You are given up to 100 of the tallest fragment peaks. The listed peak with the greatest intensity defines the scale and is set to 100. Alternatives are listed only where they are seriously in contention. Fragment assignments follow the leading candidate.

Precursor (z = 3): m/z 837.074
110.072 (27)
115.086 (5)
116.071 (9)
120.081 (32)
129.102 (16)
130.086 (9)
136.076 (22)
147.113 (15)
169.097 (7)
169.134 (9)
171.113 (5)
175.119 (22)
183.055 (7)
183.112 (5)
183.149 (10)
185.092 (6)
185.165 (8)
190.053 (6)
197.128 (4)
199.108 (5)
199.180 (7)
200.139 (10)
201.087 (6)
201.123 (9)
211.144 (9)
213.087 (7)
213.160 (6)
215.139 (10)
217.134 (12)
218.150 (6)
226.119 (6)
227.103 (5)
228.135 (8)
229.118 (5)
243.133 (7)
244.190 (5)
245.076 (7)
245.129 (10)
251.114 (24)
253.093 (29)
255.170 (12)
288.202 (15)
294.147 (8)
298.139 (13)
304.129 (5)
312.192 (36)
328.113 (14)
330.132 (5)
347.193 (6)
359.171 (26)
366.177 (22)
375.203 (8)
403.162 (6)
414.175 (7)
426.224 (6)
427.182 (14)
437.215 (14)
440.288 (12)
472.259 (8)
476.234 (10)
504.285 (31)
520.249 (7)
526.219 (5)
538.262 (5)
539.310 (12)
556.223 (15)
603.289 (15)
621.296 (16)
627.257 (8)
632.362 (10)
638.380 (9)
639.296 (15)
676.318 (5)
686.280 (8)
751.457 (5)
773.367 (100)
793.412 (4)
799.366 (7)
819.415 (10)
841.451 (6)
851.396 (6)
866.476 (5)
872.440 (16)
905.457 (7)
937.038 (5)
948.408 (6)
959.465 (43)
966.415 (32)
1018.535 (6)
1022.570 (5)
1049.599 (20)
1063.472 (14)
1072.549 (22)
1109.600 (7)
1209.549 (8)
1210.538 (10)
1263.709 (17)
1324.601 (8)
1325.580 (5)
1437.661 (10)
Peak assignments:
147.113 → y1+ +K
218.150 → y2+ +A
347.193 → y3+ +E
476.234 → y4+ +E
676.318 → y6+ +AE
773.367 → y7+ +P
872.440 → y8+ +V
959.465 → y9+ +S
1072.549 → y10+ +L
253.093 → b2+ +DH
366.177 → b3+ +L
437.215 → b4+ +A
538.262 → b5+ +T
851.396 → b8+ +TPD
966.415 → b9+ +D
1063.472 → b10+ +P
1210.538 → b11+ +F
1437.661 → b13+ +NL
129.102 → y1-H2O+
130.086 → y1-NH3+
200.139 → y2-H2O+
201.123 → y2-NH3+
520.249 → b5-H2O+
621.296 → b6-H2O+
948.408 → b9-H2O+
298.139 → internal PAE
328.113 → internal PDD
330.132 → internal AEE
359.171 → internal PFN
375.203 → internal FNL
427.182 → internal PAEE
556.223 → internal PAEEE
627.257 → internal PAEEEA
686.280 → internal PDDPFN
110.072 → Imm-H
120.081 → Imm-F
Plausible peptides:
#1 DHLATTPDDPFNLLSVPAEEEAK (confidence 99%)
Modifications: none
Chemical formula: C110H169N27O40
Matched intensity: 50%
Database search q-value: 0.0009
From protein: Coatomer subunit gamma (LOC118280356, A0A2H1WIN6)
Residues: 563-585
Measured neutral mass: 2508.200 Da

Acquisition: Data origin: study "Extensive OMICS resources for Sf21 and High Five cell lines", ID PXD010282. Species in the dataset: Spodoptera frugiperda and Trichoplusia ni. The sample: strain: Sf21; material: cells; extract: tryptic peptides, high pH reversed-phase prefractionated; method: MaxQuant Andromeda peak list, HCD FTMS. Proteins were cut into peptides with trypsin. Processing: isotope clusters collapsed and converted to charge 1; other peaks left as measured.